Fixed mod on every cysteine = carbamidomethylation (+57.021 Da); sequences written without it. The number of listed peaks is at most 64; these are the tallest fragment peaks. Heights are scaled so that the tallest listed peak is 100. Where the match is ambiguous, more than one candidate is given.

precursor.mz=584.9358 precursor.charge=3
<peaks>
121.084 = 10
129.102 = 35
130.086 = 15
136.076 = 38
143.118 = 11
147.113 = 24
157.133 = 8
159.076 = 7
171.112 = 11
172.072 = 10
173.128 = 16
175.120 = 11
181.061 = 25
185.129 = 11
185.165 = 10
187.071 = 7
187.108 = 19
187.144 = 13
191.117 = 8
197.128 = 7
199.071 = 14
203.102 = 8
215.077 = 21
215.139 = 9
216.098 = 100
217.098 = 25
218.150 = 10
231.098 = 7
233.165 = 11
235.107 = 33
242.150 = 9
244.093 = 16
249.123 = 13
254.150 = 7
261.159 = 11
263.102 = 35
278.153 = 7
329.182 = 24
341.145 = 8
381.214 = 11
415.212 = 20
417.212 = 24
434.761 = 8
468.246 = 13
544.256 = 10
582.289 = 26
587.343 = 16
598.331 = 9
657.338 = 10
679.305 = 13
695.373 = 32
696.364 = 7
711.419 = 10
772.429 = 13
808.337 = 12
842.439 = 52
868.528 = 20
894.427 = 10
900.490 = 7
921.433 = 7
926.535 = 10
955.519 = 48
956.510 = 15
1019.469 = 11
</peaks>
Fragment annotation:
147.113 y1 +K
278.153 y2 +M
415.212 y3 +H
544.256 y4 +E
657.338 y5 +I
1019.469 y8 +SQM(+15.99)
263.102 b2 +FD
129.102 y1-H2O
130.086 y1-NH3
235.107 a2
Putative peptide: FDAGLTESQM(+15.99)IEHMK
Assignment confidence: 99%
Runners-up: none close
Monoisotopic mass: 1751.7859 Da
Precursor mass error: -0.2 ppm
Share of listed intensity explained: 19%
Backbone bonds with an ion: 7 of 14
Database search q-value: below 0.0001
Protein match: Glycine cleavage system P protein (LOC100777528, I1MXB1)
Observed mass: 1751.786 Da
Residues whose order the peaks leave open: F1-D2, A3-E7, S8-M10
Probable second peptide in the scan: SQLFINSYAK [z=2] - b2 216.098, y2 218.150, b3 329.182, y3 381.214, y4 468.246, y5 582.289, y6 695.373, y7 842.439, y8 955.519

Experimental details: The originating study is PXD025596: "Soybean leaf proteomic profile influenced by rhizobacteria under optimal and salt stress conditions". The sample analysed here came from Glycine max. Sample details: material: leaf; setting: growth chamber, vermiculite; time: 28 days after planting. Peptides were generated by digestion with trypsin. Tandem mass spectra were obtained on Q Exactive HF.